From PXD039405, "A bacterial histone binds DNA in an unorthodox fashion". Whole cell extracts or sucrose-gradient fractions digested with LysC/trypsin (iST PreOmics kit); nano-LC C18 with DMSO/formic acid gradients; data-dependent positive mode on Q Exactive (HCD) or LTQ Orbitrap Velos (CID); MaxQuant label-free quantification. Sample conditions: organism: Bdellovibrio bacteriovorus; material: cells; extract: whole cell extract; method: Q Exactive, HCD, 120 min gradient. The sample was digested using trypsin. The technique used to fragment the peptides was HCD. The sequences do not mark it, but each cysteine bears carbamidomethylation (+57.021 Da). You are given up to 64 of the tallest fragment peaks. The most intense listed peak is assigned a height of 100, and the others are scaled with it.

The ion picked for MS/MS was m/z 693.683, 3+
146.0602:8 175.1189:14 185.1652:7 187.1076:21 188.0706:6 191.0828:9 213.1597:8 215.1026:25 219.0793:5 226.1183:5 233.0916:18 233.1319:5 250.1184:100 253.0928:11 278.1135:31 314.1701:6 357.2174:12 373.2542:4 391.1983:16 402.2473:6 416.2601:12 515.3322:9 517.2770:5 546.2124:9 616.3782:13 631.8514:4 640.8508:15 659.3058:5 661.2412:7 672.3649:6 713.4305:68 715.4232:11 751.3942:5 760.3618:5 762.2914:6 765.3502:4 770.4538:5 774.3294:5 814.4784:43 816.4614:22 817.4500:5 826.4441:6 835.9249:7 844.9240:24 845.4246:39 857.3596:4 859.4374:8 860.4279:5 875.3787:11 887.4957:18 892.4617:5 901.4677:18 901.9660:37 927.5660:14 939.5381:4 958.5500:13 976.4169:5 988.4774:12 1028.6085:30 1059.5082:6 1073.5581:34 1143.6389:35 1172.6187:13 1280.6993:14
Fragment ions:
- 175.1189: y1+ +R
- 416.2601: y3+ +IQ
- 515.3322: y4+ +V
- 616.3782: y5+ +T
- 713.4305: y6+ +P
- 357.2174: y6++
- 814.4784: y7+ +T
- 927.5660: y8+ +I
- 1028.6085: y9+ +T
- 1143.6389: y10+ +D
- 1280.6993: y11+ +H
- 640.8508: y11++
- 844.9240: y15++
- 901.4677: y16++ +I
- 278.1135: b2+ +NY
- 391.1983: b3+ +I
- 631.8514: y11-H2O++
- 835.9249: y15-H2O++
- 892.4617: y16-H2O++
- 250.1184: a2+
- 185.1652: internal VI-CO
- 213.1597: internal VI
- 253.0928: internal HD
- 845.4246: y15++ isotope
- 901.9660: y16++ isotope
Candidate sequences:
1) NYIGMGYHDTITPTVIQR [99%]
PTMs: none
Molecular formula: C92H143N25O28S
Intensity explained: 62%
Backbone bonds with an ion: 12 of 17
Protein match: Glycine dehydrogenase (decarboxylating) (gcvP, Q6MPZ6)
Organism: Bdellovibrio bacteriovorus
Residues the ladder does not order: N1-Y2, G4-Y7, I16-Q17
Likely interfering peptide: DVVDAATNEVVVR (2+, m/z 693.86): b2+ 215.1026, b3+ 314.1701, y3+ 373.2542, y7+ 816.4614, y8+ 887.4957, y10+ 1073.5581